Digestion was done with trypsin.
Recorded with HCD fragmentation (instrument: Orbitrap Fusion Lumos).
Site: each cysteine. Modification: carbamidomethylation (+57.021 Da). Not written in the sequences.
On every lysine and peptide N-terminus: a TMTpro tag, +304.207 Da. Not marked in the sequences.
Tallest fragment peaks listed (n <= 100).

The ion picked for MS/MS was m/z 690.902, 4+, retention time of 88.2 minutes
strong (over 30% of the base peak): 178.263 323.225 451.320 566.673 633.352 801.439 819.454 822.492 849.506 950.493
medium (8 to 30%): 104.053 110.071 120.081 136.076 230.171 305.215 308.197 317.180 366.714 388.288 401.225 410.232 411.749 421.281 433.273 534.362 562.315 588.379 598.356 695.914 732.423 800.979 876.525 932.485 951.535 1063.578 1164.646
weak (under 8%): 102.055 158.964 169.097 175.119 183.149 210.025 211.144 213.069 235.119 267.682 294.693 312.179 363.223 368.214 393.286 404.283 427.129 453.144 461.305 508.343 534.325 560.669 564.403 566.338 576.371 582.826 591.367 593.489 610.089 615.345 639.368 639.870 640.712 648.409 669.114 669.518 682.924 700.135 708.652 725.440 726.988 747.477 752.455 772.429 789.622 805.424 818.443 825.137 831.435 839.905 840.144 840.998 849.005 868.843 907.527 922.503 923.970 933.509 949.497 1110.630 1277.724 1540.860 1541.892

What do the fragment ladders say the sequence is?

From precursor m/z 690.902 and charge 4+, the neutral mass comes to 2759.579 Da.

y series from the C-terminal end, starting value H2O + H+ (19.018):
y1 451.320: +432.302 = K(+304.21)
y2 588.379: +137.059 = H
y3 725.440: +137.061 = H
y4 822.492: +97.052 = P
y5 951.535: +129.043 = E
y7 1164.646: +213.111 = a gap consistent with G + R, or N + V
y8 1277.724: +113.078 = L/I
Delta (MH+ - last y): 1482.86 = a gap that this step does not resolve

Reading the b ions from the N-terminus, with a proton (1.007) as the start:
b1 433.273: +432.266 = Q with the terminal +304.21
b2 562.315: +129.042 = E
b3 633.352: +71.037 = A
b4 732.423: +99.071 = V
b5 819.454: +87.031 = S
b6 950.493: +131.039 = M
b7 1063.578: +113.085 = L/I

Between the cleavages of b 1063.578 and y 1277.724, by the precursor mass: 420.29 = a gap that this step does not resolve

Result: QEAVSML<gap 420.29>L<gap 213.111>EPHHK, incomplete where a mass is shown. Each L may be isoleucine.

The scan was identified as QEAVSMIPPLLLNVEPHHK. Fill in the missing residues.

420.29: PPLL, 420.274 by calculation
213.111: NV, 213.111 by calculation
The peptide's calculated mass is 2759.565 Da.

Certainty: secure, 99%
Peak identities: 102.055 imm E, 104.053 imm M, 110.071 imm H, 183.149 IP-CO internal, 211.144 IP internal, 235.119 PH internal, 294.693 y2^2, 305.215 whole tag, 308.197 IPP internal, 363.223 y3^2, 411.749 y4^2, 421.281 IPPL internal, 433.273 b1, 451.320 y1, 534.325 y11^3, 534.362 PPLLL internal, 562.315 b2, 566.673 y12^3, 582.826 y7^2, 588.379 y2, 615.345 b3-H2O, 633.352 b3, 639.368 y8^2, 639.870 y8^2 M+1, 648.409 PPLLLN internal, 695.914 y9^2, 725.440 y3, 732.423 b4, 752.455 y10^2, 800.979 y11^2, 801.439 b5-H2O, 819.454 b5, 822.492 y4, 840.998 y12-NH3^2, 849.506 y12^2, 922.503 a6, 932.485 b6-H2O, 950.493 b6, 951.535 y5, 1063.578 b7, 1164.646 y7, 1277.724 y8